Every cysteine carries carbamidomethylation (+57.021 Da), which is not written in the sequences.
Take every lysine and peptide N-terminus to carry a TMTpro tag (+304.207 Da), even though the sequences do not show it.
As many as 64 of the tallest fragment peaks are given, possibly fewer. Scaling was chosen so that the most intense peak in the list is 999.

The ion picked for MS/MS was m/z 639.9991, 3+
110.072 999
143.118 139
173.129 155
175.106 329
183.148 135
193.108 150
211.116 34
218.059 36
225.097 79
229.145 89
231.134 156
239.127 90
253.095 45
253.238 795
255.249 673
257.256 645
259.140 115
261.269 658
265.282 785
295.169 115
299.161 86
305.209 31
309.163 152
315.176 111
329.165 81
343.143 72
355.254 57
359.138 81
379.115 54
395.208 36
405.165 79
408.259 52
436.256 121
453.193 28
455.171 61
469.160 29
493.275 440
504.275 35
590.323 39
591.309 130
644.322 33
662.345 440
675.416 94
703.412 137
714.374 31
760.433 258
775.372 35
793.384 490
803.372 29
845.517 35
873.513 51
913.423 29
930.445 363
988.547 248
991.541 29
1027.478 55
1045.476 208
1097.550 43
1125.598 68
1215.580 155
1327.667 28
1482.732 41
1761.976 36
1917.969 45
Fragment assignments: 504.275: y4; 591.309: y5 +S; 662.345: y6 +A; 793.384: y7 +M; 930.445: y8 +H; 1045.476: y9 +D; 1215.580: y11 +GL; 1482.732: y14 +GPI; 436.256: b1 +M; 493.275: b2 +G; 590.323: b3 +P; 703.412: b4 +I; 760.433: b5 +G; 873.513: b6 +L; 988.547: b7 +D; 1125.598: b8 +H; 1327.667: b10 +MA; 775.372: y7-H2O; 913.423: y8-NH3; 408.259: a1; 675.416: a4; 845.517: a6; 1917.969: precursor; 455.171: int. DHMA; 110.072: Imm-H
Putative IDs:
#1 MGPIGLDHMASSIER | 90%
#2 MGPLGLDHMASSIER | 10%
Mass alone cannot separate the I and L versions.
Modified residues: only the fixed ones | Monoisotopic mass: 1916.9773 Da | Matched intensity: 42% | Neutral mass: 1916.975 Da | Order not shown by the fragments: S12-R15

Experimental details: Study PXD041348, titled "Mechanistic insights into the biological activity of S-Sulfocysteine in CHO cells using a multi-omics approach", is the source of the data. The material is from Cricetulus griseus. Sample conditions: run type: fraction series; strain: CHO-K1 GS; material: cells; extract: tryptic peptides, high pH reversed-phase fraction; fraction: fraction 3. The protease used was trypsin. The spectra were recorded on timsTOF Pro.